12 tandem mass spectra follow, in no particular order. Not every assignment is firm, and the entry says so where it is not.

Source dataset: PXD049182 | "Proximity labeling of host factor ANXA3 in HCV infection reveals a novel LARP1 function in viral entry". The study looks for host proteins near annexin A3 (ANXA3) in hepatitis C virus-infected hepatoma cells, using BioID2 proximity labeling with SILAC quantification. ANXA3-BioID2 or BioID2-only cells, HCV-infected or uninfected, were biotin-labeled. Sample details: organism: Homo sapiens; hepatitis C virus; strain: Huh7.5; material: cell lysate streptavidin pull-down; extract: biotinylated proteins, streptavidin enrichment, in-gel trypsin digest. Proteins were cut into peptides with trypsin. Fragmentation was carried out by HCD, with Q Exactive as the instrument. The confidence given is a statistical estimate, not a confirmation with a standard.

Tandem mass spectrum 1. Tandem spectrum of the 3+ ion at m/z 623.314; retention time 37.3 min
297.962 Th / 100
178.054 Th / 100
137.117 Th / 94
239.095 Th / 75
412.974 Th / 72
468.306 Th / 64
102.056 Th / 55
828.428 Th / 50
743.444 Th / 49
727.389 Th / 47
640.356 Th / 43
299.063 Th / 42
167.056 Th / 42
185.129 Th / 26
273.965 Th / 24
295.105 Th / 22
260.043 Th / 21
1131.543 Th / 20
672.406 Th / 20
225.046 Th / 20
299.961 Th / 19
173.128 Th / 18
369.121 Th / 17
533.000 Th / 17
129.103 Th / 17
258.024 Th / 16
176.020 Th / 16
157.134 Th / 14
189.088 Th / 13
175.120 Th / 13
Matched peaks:
- 137.117: y1-H2O
- 468.306: y3
- 102.056: E immonium
- 828.428: y7
- 727.389: y6
- 640.356: y5
- 1131.543: y10
Suggested sequence: K(+8)SLGDDISSETSGDFR(+10)K(+8) (prob. 90%)
From protein: Annexin A3 (ANXA3, P12429); Location: 138-154; Neutral mass: 1866.920 Da

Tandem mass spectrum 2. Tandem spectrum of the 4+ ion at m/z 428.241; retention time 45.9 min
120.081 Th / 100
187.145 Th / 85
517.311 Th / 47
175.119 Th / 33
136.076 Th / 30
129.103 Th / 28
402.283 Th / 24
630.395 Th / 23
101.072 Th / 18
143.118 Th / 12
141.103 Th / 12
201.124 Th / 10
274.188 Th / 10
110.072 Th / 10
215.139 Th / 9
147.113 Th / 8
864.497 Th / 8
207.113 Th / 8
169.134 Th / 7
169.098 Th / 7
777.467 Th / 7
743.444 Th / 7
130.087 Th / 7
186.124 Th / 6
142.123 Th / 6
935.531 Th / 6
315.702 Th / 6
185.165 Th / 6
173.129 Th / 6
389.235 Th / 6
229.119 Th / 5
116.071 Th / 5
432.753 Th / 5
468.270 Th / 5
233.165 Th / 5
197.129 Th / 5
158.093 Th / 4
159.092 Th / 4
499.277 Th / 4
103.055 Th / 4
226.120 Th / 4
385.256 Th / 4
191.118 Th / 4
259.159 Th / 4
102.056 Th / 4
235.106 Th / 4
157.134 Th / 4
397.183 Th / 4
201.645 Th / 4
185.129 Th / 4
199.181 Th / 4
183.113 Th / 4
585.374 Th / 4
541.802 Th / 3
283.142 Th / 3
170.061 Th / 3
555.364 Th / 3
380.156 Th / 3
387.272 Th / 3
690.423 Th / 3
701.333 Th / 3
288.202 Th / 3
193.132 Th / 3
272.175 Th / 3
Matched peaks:
- 120.081: F immonium
- 187.145: a2
- 517.311: y4
- 175.119: y1
- 402.283: y3
- 630.395: y5
- 201.124: internal-ID-CO
- 274.188: y2
- 215.139: b2
- 864.497: y7
- 777.467: y6
- 935.531: y8
- 315.702: y5 2+
- 389.235: y6 2+
- 229.119: internal-ID
- 432.753: y7 2+
- 468.270: y8 2+
- 197.129: b2-H2O
- 158.093: y1-NH3
- 499.277: y12 3+
- 385.256: y3-NH3
- 259.159: y4 2+
- 201.645: y3 2+
- 541.802: y9 2+
- 193.132: y3-NH3 2+
Suggested sequence: TLNNK(cam)FASFIDKVR (prob. 70%)
Neutral mass: 1708.935 Da

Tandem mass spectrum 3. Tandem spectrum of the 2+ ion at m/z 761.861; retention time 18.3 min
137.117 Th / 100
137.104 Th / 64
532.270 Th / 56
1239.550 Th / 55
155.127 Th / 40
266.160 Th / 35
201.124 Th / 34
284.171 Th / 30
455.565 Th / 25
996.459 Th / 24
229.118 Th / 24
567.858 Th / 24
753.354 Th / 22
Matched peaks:
- 137.117: y1-H2O
- 1239.550: b10
- 155.127: y1
- 266.160: y2-H2O
- 201.124: a2
- 284.171: y2
- 996.459: b8
- 229.118: b2
- 753.354: prec-NH3 2+
Suggested sequence: DLQTR(+10)DEQNEEK(+8) (prob. 90%)
From protein: Myosin-10 (MYH10, P35580); Location: 1579-1590; Neutral mass: 1521.707 Da

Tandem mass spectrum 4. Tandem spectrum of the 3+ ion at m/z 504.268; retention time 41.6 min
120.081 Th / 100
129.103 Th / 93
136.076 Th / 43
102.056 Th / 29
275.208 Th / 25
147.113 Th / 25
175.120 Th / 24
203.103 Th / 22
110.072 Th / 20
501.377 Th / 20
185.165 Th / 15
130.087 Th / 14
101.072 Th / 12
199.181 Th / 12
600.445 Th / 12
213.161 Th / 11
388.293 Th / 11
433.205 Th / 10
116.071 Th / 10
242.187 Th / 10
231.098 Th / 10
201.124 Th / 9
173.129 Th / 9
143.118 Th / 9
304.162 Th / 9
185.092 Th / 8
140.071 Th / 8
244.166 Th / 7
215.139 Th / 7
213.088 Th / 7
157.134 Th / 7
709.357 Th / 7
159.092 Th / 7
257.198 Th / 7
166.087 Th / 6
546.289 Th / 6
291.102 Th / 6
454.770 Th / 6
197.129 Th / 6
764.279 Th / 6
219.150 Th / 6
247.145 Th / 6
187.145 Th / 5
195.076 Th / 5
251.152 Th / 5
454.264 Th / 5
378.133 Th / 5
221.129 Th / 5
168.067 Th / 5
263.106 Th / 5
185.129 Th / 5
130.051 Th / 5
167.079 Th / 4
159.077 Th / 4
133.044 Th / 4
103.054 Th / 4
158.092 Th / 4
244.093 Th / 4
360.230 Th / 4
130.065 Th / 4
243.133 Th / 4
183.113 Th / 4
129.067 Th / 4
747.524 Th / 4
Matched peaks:
- 120.081: F immonium
- 129.103: y1-H2O
- 102.056: E immonium
- 275.208: y2
- 147.113: y1
- 203.103: a2
- 501.377: y4
- 130.087: y1-NH3
- 600.445: y5
- 388.293: y3
- 231.098: b2
- 213.088: b2-H2O
- 257.198: y2-H2O
- 764.279: b6
- 378.133: b3
- 360.230: internal-FVL
Suggested sequence: TEM(ox)E(me)NEFVLIKK (prob. 45%); or TEM(ox)ENE(me)FVLIKK (prob. 45%)
From protein: Keratin, type II cytoskeletal 8 (KRT8, P05787); Location: 187-198; Neutral mass: 1509.782 Da

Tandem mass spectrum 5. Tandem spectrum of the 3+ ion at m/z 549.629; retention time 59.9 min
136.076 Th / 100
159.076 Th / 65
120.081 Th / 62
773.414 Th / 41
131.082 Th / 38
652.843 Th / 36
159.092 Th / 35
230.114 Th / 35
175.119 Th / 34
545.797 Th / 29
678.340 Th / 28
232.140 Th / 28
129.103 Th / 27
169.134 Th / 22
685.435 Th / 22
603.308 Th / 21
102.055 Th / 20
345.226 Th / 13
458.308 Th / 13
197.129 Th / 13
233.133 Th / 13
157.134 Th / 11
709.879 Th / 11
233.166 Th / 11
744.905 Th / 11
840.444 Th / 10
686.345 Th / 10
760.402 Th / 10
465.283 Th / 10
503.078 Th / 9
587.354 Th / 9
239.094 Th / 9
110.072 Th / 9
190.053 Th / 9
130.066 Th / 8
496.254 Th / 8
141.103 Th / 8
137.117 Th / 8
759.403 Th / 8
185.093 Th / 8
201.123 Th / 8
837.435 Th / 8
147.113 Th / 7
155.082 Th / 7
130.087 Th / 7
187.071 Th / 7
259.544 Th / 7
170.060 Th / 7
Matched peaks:
- 159.076: b2
- 773.414: y15 2+
- 131.082: a2
- 652.843: y12 2+
- 230.114: b3
- 175.119: y1
- 545.797: y10 2+
- 232.140: y2
- 169.134: internal-VP-CO
- 603.308: y11 2+
- 102.055: E immonium
- 345.226: y3
- 458.308: y4
- 197.129: internal-VP
- 744.905: y14 2+
- 587.354: y5
Suggested sequence: TGAIVDVPVGEELLGR, carrying a sodium ion in place of a proton (+21.982 Da) at an undetermined site (prob. 90%)
From protein: ATP synthase F(1) complex subunit alpha, mitochondrial (ATP5F1A, P25705); Location: 134-149; Neutral mass: 1645.865 Da

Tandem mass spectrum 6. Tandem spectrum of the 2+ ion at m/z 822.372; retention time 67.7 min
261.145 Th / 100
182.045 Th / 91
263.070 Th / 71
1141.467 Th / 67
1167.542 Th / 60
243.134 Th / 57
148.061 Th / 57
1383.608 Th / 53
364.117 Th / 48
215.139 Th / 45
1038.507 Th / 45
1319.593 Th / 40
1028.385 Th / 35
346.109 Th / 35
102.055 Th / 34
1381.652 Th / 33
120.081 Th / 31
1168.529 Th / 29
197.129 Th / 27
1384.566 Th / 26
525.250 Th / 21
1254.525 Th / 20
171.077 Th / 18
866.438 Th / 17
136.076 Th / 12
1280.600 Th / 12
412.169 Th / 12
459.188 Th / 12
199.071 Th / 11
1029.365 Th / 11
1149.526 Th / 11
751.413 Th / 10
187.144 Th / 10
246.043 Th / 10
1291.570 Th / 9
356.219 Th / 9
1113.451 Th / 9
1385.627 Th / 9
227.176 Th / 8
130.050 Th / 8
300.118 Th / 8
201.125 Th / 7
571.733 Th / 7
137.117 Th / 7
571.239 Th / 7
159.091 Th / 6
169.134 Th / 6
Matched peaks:
- 261.145: y2
- 263.070: b2
- 1167.542: y10
- 243.134: y2-H2O
- 148.061: y1
- 1383.608: b12
- 364.117: b3
- 215.139: internal-TL
- 1038.507: y9
- 1319.593: b12-CH4SO
- 346.109: b3-H2O
- 102.055: E immonium
- 1381.652: y12
- 197.129: internal-TL-H2O
- 525.250: y4
- 866.438: y7
- 1280.600: y11
- 412.169: y3
- 459.188: b4-H2O
- 199.071: b2-CH4SO
- 1149.526: y10-H2O
- 751.413: y6
- 187.144: internal-TL-CO
- 227.176: internal-LI
- 130.050: y1-H2O
- 300.118: b3-CH4SO
Suggested sequence: DM(ox)TLEGDDLILEIE + a sodium ion in place of a proton (+21.982 Da) (site open) (prob. 90%)
From protein: Pyruvate carboxylase, mitochondrial (PC, P11498); Location: 1165-1178; Neutral mass: 1642.729 Da

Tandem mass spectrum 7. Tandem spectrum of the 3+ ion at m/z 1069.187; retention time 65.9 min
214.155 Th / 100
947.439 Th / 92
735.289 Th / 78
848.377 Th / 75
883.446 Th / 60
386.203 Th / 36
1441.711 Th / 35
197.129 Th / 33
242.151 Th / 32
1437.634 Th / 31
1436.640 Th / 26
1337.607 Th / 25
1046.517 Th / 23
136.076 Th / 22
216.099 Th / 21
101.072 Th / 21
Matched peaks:
- 214.155: a2
- 947.439: y8
- 735.289: y6
- 848.377: y7
- 883.446: y8-CH4SO
- 386.203: y3
- 1441.711: b11
- 242.151: b2
- 1437.634: y13 M+1
- 1436.640: y13
- 1046.517: y9
- 136.076: Y immonium
- 216.099: internal-QS
- 101.072: a1
Suggested sequence: QLYEEEIR(+10)ELQSQISDTSVVLSM(ox)DNSR(+10) (prob. 90%)
From protein: Keratin, type II cytoskeletal 8 (KRT8, P05787); Location: 226-252; Neutral mass: 3204.539 Da

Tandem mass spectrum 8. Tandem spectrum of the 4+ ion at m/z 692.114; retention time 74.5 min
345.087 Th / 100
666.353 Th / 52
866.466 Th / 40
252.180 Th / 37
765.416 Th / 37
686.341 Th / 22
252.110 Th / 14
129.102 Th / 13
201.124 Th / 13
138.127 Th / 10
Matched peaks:
- 666.353: y6
- 866.466: y8
- 252.180: y2
- 765.416: y7
- 686.341: b12 2+
- 252.110: b2
- 201.124: internal-TV
Suggested sequence: NHEEEVK(+8)GLQAQIASSGLTVEVDAPK(+8) (prob. 60%)
Neutral mass: 2764.427 Da

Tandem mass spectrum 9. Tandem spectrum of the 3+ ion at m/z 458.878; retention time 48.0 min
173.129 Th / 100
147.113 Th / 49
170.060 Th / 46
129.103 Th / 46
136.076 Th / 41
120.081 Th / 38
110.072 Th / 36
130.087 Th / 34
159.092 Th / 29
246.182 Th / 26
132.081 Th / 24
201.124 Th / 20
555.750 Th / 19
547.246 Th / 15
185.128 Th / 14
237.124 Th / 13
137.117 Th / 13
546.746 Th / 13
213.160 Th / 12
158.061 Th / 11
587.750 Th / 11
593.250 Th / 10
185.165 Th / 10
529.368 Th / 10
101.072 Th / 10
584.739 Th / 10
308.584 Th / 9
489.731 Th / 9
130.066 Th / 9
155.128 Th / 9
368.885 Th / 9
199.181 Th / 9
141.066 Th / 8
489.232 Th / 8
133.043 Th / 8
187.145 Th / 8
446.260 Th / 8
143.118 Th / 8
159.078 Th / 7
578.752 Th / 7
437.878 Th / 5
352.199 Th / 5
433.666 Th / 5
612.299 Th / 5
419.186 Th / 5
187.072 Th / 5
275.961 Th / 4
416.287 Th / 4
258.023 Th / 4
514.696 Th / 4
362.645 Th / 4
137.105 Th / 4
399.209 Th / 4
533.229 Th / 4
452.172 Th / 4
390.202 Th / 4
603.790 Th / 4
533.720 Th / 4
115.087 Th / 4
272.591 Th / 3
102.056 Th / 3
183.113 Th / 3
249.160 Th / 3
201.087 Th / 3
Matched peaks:
- 173.129: a2
- 147.113: y1
- 129.103: y1-H2O
- 130.087: y1-NH3
- 246.182: y2
- 201.124: b2
- 555.750: y10-CH4SO 2+
- 587.750: y10 2+
- 446.260: y4
- 578.752: y10-H2O 2+
- 102.056: E immonium
- 183.113: b2-H2O
Suggested sequence: SLDM(ox)DSIIAEVK, carrying a calcium ion in place of two protons (+37.947 Da) at an undetermined site (prob. 35%)
Neutral mass: 1373.612 Da

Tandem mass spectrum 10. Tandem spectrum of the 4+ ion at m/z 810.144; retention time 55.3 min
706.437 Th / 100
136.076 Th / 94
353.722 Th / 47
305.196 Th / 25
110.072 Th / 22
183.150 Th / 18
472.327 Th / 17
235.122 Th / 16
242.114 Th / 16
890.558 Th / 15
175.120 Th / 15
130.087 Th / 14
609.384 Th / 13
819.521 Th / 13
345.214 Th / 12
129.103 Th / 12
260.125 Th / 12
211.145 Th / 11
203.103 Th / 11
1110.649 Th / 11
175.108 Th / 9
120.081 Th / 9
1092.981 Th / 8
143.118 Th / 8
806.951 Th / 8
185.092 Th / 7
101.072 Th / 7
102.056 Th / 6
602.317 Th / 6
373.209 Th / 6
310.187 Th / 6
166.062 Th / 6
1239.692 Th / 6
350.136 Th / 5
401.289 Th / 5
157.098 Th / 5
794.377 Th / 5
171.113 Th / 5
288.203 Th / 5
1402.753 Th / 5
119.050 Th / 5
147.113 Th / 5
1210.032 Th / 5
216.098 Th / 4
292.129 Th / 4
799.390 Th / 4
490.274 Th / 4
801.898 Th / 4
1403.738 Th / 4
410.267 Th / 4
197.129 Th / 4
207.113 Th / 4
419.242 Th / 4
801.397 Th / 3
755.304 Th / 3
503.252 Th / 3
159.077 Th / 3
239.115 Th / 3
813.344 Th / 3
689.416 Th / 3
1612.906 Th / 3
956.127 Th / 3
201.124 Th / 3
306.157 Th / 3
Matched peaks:
- 706.437: y6
- 136.076: Y immonium
- 353.722: y6 2+
- 305.196: y5 2+
- 110.072: H immonium
- 183.150: internal-PI-CO
- 472.327: y4
- 235.122: internal-PH
- 242.114: b3-H2O
- 890.558: y8
- 175.120: y1
- 609.384: y5
- 819.521: y7
- 345.214: y6-NH3 2+
- 129.103: internal-GV-CO
- 260.125: b3
- 211.145: internal-PI
- 203.103: b2
- 1110.649: y10
- 175.108: a2
- 1092.981: b21 2+
- 143.118: internal-GI-CO
- 806.951: y14 2+
- 185.092: b2-H2O
- 102.056: E immonium
- 373.209: b4
- 1239.692: y11
- 350.136: internal-YEG
- 401.289: y3
- 157.098: internal-GV
- 171.113: internal-GI
- 288.203: y2
- 1402.753: y12
- 1210.032: b23 2+
- 292.129: internal-GYA
- 410.267: y7 2+
- 197.129: internal-VP
- 419.242: internal-ALPH
- 503.252: internal-PIYE
- 159.077: internal-TG
- 239.115: internal-TH
- 813.344: b16 2+
- 689.416: y6-NH3
- 1612.906: y14
- 201.124: internal-VT
- 306.157: internal-PHA
Suggested sequence: TTGIVM(ox)DSGDGVTHTVPIYEGYALPHAILR plus a calcium ion in place of two protons (+37.947 Da), site not determined (prob. 90%)
Neutral mass: 3236.547 Da

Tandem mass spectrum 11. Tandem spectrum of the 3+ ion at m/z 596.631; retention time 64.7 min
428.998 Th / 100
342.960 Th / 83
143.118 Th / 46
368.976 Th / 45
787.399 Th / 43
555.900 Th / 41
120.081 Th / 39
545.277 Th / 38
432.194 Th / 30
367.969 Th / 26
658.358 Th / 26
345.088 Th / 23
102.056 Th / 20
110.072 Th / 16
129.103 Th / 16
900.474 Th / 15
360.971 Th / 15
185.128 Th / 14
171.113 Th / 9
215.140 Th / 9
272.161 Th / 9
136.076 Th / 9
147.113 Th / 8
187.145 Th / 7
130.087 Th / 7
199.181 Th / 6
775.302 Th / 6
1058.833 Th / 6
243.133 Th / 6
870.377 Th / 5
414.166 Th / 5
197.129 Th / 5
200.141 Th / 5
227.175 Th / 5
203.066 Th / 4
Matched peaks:
- 143.118: a2
- 787.399: y6
- 545.277: y4
- 432.194: y3
- 658.358: y5
- 102.056: E immonium
- 900.474: y7
- 185.128: y1
- 171.113: b2
- 272.161: y2
- 775.302: b8
- 870.377: b9-H2O
- 200.141: a3
Suggested sequence: GLGTDEDSLIEIIC(cam)SR(+10) (prob. 99%)
Neutral mass: 1786.871 Da

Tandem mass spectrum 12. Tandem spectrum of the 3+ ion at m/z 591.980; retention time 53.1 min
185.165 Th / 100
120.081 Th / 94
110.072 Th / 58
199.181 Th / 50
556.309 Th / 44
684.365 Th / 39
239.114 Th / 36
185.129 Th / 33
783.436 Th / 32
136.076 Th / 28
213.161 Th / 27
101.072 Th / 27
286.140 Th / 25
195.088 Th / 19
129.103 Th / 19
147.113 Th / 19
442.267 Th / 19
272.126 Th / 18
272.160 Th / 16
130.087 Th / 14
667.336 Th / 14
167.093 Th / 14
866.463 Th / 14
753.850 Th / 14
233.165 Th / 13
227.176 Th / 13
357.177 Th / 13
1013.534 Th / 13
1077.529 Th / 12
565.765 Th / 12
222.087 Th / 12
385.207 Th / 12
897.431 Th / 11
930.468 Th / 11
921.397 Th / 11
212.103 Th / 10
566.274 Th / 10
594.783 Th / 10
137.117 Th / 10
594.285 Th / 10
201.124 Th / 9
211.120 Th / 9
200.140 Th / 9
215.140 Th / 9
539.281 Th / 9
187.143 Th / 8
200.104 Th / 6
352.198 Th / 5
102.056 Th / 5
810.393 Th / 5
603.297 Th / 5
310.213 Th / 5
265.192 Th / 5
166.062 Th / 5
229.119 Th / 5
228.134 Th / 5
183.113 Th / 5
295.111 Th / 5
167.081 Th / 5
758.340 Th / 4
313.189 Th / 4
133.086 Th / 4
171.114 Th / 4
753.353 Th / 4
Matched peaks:
- 185.165: a2
- 120.081: F immonium
- 556.309: y5
- 684.365: y6
- 185.129: y1
- 783.436: y7
- 213.161: b2
- 101.072: Q immonium
- 286.140: internal-GDL
- 442.267: y4
- 272.126: internal-VGD
- 272.160: y2
- 667.336: y6-NH3
- 357.177: internal-GDLA
- 1077.529: y9
- 385.207: b4
- 930.468: y8
- 594.783: y10-NH3 2+
- 201.124: internal-LS
- 200.140: internal-VQ-CO
- 539.281: y9 2+
- 200.104: internal-AQ
- 603.297: y10 2+
- 229.119: internal-DL
- 228.134: internal-VQ
- 183.113: internal-LS-H2O
- 295.111: internal-FM(ox)
- 313.189: internal-LAQ
- 171.114: internal-GL
Suggested sequence: IVGDLAQFM(ox)VQNGLSR(+10) (prob. 99%)
From protein: Pyruvate carboxylase, mitochondrial (PC, P11498); Location: 913-928; Neutral mass: 1772.918 Da